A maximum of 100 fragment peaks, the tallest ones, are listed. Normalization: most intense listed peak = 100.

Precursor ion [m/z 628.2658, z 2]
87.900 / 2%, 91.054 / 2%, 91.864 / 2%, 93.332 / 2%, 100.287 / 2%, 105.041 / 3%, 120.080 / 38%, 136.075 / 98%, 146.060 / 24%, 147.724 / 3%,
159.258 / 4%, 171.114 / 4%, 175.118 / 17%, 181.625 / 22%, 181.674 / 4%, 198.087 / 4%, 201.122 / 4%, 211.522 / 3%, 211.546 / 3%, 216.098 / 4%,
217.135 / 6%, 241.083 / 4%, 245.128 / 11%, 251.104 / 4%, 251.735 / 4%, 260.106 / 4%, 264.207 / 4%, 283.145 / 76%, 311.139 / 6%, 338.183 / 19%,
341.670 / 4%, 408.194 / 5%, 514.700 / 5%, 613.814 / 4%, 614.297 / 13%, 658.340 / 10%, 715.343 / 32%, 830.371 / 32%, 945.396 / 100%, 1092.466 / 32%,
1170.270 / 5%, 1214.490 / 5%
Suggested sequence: YFDDTFEYR, 99%
PTMs: none
Molecular formula: C59H74N12O19
Monoisotopic mass: 1254.5193 Da
Precursor error: -1.8 ppm
Matched intensity: 73%
Backbone bonds with an ion: 7 of 8
Peak identities:
mz,ion
120.08,immonium F
136.08,immonium Y
175.12,y1
283.15,a2
311.14,b2
338.18,y2
614.30,y4
715.34,y5
830.37,y6
945.40,y7
1092.47,y8

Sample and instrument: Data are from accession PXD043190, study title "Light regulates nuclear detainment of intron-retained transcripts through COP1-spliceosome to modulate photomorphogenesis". Sample: Arabidopsis thaliana. Sample conditions: genotype: DCS1 overexpression (YFP tag); treatment: immunoprecipitation bait DCS1 (YFP tag). Digestion was done with trypsin. Instrument: Orbitrap Fusion (fragmentation by HCD).